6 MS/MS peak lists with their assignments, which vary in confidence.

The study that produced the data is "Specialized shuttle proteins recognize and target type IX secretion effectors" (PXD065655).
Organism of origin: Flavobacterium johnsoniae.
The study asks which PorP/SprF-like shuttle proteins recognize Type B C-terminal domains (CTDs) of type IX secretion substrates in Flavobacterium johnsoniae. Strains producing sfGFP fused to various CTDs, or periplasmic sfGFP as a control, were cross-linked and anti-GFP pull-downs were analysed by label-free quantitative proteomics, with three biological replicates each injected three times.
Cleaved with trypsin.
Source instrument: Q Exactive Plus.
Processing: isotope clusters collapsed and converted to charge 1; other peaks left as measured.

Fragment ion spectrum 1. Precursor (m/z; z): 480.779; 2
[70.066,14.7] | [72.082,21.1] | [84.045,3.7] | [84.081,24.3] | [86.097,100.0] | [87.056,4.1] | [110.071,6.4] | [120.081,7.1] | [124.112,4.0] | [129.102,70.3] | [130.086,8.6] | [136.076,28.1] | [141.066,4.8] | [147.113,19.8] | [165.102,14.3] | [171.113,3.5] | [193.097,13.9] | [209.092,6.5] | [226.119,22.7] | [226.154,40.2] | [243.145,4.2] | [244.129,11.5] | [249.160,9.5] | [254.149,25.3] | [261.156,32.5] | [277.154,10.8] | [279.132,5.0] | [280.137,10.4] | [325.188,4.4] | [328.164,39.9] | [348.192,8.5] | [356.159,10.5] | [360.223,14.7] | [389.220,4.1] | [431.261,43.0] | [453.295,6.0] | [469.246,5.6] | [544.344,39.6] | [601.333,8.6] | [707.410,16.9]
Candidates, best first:
1. GT[Dehydrated]LYLAVNK (0.85)
Annotated peaks: 86.097 imm. L/I; 129.102 y1-H2O; 431.261 y4; 226.154 a3; 544.344 y5; 261.156 y2; 136.076 imm. Y; 254.149 b3; 84.081 imm. K-NH3; 72.082 imm. V; 147.113 y1; 707.410 y6; 360.223 y3; 244.129 y2-NH3; 277.154 internal LY; 249.160 internal LY-CO; 601.333 b6; 130.086 y1-NH3; 348.192 internal YLA; 141.066 b2; 243.145 y2-H2O; 87.056 imm. N; 171.113 internal AV

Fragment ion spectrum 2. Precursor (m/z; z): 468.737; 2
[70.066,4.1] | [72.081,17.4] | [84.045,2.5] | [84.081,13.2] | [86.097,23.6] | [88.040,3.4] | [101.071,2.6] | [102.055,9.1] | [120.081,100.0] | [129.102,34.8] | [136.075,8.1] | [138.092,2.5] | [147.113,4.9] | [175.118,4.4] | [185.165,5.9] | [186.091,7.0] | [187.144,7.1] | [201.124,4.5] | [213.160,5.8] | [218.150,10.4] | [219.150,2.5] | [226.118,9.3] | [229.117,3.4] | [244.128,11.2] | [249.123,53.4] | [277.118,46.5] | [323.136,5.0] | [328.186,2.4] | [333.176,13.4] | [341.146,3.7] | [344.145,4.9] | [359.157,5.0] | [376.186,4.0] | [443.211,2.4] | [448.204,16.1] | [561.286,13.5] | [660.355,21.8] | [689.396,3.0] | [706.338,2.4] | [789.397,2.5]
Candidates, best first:
1. FEVLDDKA (0.99)
Annotated peaks: 120.081 imm. F; 249.123 a2; 277.118 b2; 86.097 imm. L/I; 660.355 y6; 72.081 imm. V; 448.204 y4; 561.286 y5; 333.176 y3; 84.081 imm. K-NH3; 244.128 internal DK; 218.150 y2; 102.055 imm. E; 185.165 internal VL-CO; 213.160 internal VL; 359.157 internal DDK; 344.145 internal LDD; 201.124 y2-NH3; 376.186 b3; 88.040 imm. D; 229.117 internal EV; 84.045 imm. E-H2O; 789.397 y7; 443.211 internal VLDD; 328.186 internal VLD

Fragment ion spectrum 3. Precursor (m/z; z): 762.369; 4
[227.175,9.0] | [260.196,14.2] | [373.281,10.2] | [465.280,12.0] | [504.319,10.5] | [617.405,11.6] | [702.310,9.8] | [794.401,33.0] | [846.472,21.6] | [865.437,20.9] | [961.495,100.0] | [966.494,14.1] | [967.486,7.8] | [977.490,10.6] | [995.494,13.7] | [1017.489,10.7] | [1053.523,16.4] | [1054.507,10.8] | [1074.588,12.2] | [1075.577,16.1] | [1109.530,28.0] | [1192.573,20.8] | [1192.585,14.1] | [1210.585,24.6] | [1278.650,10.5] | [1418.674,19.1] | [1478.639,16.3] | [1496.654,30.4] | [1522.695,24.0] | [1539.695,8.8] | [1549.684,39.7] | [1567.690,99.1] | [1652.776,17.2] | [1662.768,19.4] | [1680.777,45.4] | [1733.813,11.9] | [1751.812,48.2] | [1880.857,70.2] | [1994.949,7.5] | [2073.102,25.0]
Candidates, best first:
1. EGLVLTN[Deamidated]HHC[Carbamidomethyl]GYNAIAELSTAEQNYLK (0.40)
2. EGLVLTNHHC[Carbamidomethyl]GYN[Deamidated]AIAELSTAEQNYLK (0.40)
These differ only in where the modification sits.
Annotated peaks for the first candidate: 1567.690 b14; 1880.857 b17; 1751.812 b16; 1680.777 b15; 1549.684 b14-H2O; 794.401 y6; 1496.654 b13; 865.437 b8; 1662.768 b15-H2O; 1652.776 a15; 1053.523 y9; 1478.639 b13-H2O; 260.196 y2; 966.494 y8; 1733.813 b16-H2O; 1539.695 a14

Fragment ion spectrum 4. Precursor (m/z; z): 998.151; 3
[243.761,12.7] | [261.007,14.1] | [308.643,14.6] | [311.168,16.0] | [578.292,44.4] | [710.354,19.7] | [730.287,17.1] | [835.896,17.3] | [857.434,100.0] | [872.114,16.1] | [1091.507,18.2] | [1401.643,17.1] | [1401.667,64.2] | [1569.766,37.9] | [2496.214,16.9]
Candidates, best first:
1. VSSLQISSNNQYTPAPNVSM[Oxidation]PASESAAPK at M+1 (0.60)
Annotated peaks: 857.434 y9; 1401.667 y14; 1569.766 y16; 1091.507 y11; 835.896 y17^2

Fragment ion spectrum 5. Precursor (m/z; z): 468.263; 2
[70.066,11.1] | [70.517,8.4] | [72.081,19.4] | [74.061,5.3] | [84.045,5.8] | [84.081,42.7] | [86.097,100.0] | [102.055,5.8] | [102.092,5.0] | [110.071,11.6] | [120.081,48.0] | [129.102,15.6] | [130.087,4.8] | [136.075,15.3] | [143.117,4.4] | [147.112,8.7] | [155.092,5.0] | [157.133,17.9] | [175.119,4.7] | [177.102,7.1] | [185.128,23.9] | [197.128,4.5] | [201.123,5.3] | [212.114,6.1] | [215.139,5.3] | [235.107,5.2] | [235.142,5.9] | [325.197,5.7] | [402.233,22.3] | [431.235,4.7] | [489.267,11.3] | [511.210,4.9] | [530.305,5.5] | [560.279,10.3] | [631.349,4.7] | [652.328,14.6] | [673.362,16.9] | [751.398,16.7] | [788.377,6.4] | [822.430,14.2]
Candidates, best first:
1. IAVYSPTGK (0.99)
Annotated peaks: 86.097 imm. L/I; 84.081 imm. K-NH3; 185.128 b2; 402.233 y4; 72.081 imm. V; 157.133 a2; 751.398 y7; 129.102 y1-H2O; 136.075 imm. Y; 652.328 y6; 822.430 y8; 489.267 y5; 70.066 imm. P; 147.112 y1; 74.061 imm. T; 130.087 y1-NH3; 631.349 b6

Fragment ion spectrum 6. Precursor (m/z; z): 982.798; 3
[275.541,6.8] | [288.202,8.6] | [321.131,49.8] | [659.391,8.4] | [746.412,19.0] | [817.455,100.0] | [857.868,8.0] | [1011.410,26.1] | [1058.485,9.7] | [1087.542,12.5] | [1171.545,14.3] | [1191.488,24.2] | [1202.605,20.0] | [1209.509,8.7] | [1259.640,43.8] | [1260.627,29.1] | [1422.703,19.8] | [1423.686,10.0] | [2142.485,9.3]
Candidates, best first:
1. VGSYNM[Oxidation]DLDPTLTTYGGDNVASNSGILR (0.90)
Annotated peaks: 817.455 y8; 1259.640 y13; 1011.410 b9; 1191.488 b11-H2O; 1202.605 y12; 1422.703 y14; 746.412 y7; 1209.509 b11; 288.202 y2; 659.391 y6